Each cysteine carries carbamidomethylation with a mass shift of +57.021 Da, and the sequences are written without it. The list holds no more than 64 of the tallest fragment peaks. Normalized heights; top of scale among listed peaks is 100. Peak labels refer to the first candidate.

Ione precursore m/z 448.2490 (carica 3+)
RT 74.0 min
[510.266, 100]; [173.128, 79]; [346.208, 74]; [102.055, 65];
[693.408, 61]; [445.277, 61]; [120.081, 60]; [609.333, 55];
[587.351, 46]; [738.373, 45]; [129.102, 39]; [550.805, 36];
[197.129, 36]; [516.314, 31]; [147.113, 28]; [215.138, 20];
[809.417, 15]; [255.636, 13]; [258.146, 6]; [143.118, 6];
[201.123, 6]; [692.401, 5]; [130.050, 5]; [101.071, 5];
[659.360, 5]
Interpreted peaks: 147.113: y1 +K | 346.208: y3 +AQ | 445.277: y4 +V | 516.314: y5 +A | 587.351: y6 +A | 550.805: y10(2+) | 129.102: y1-18 | 258.146: y2-17 | 510.266: b4-18 | 255.636: b4-18(2+) | 609.333: b5-18 | 738.373: b6-18 | 809.417: b7-18 | 102.055: a1 | 215.138: a2 | 101.071: imm(Q)
Proposed peptides: {"ELERVEAAVAQK": "99%"}
Monoisotopic mass: 1341.7252 Da; Precursor error: -0.0 ppm; Matched intensity: 71%; Bond coverage: 6 of 11; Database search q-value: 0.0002; Protein match: SsrA-binding protein (smpB, Q88DT6); Organism: Pseudomonas putida; Residues the ladder does not order: E1-L2, E3-E6, A10-Q11

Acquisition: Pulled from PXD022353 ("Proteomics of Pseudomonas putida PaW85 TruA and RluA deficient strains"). The sample under study is from Pseudomonas putida KT2440. The sample: strain: PaW85 (KT2440 isogenic); material: whole cells; genotype: rluA deletion; medium: M9 glucose + casamino acids; time: mid-log phase. Protein digestion was performed with trypsin. Acquisition instrument: LTQ Orbitrap XL.